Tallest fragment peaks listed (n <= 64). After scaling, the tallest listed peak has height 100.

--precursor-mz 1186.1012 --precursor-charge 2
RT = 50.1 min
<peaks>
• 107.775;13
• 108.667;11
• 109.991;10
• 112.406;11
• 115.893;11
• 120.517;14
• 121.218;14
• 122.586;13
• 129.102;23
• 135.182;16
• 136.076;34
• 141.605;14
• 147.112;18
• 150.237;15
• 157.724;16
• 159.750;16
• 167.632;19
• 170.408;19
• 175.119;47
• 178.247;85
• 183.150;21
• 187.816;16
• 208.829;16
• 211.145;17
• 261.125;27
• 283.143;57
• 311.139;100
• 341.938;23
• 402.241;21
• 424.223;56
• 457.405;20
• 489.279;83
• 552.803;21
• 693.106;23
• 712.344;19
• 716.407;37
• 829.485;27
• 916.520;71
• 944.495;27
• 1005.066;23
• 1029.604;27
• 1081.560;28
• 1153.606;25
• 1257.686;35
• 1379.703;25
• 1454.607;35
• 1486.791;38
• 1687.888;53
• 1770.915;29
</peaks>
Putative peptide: YFLIM[Oxidation]SNGTANNLSLNISLNR, probability 90%
Mods: oxidation on M5; Formula: C103H167N29O33S; Theoretical neutral mass: 2370.2002 Da; Observed mass: 2370.188 Da
Identified fragments:
<peaks>
• 107.775;13 ?
• 108.667;11 ?
• 109.991;10 ?
• 112.406;11 ?
• 115.893;11 ?
• 120.517;14 ?
• 121.218;14 ?
• 122.586;13 ?
• 129.102;23 ?
• 135.182;16 ?
• 136.076;34 imm(Y)
• 141.605;14 ?
• 147.112;18 ?
• 150.237;15 ?
• 157.724;16 ?
• 159.750;16 ?
• 167.632;19 ?
• 170.408;19 ?
• 175.119;47 y1
• 178.247;85 ?
• 183.150;21 ?
• 187.816;16 ?
• 208.829;16 ?
• 211.145;17 ?
• 261.125;27 internal IM[Oxidation]
• 283.143;57 a2
• 311.139;100 b2
• 341.938;23 ?
• 402.241;21 y3
• 424.223;56 b3
• 457.405;20 ?
• 489.279;83 y4
• 552.803;21 ?
• 693.106;23 ?
• 712.344;19 ?
• 716.407;37 y6
• 829.485;27 y7
• 916.520;71 y8
• 944.495;27 ?
• 1005.066;23 ?
• 1029.604;27 y9
• 1081.560;28 ?
• 1153.606;25 ?
• 1257.686;35 y11
• 1379.703;25 ?
• 1454.607;35 ?
• 1486.791;38 y14
• 1687.888;53 y16
• 1770.915;29 y17-64
</peaks>

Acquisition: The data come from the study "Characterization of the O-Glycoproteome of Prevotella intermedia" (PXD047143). Sample organism: Prevotella intermedia ATCC 25611 = DSM 20706. Experimental condition: strain: ATCC 25611. The protease here was trypsin. Source instrument: Orbitrap Fusion Lumos.